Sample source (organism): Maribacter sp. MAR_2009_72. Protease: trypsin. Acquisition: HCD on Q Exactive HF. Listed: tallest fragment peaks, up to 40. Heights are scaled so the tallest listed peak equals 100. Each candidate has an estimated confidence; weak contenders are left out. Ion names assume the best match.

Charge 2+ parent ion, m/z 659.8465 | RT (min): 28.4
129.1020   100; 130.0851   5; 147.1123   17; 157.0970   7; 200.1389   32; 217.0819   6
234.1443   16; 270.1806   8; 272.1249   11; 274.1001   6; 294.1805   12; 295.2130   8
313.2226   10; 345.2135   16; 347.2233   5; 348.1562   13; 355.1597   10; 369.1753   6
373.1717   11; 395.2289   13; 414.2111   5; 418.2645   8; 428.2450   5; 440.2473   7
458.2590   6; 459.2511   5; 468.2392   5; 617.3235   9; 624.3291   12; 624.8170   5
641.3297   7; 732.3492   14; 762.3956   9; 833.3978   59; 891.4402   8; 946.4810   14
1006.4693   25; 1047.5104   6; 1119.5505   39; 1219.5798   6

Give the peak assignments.
147.1123 = y1+; 234.1443 = y2+; 418.2645 = y4+; 762.3956 = y7+; 891.4402 = y8+; 1006.4693 = y9+; 1119.5505 = y10+; 624.3291 = y11++; 200.1389 = b2+; 313.2226 = b3+; 428.2450 = b4+; 129.1020 = y1-H2O+; 130.0851 = y1-NH3+; 295.2130 = b3-H2O+

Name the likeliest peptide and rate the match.
#1 AKLDETNEALSK (almost certain, 99%)

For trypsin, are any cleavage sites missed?
The missed-cleavage count is 1, with no cut after K2.

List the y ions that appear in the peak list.
y1, y2, y4, y7, y8, y9, y10 and y11.

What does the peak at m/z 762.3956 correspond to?
The ion y7+ gives the peak at m/z 762.3956; it corresponds to the last 7 residues (TNEALSK), charge 1+.

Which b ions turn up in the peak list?
b2, b3 and b4.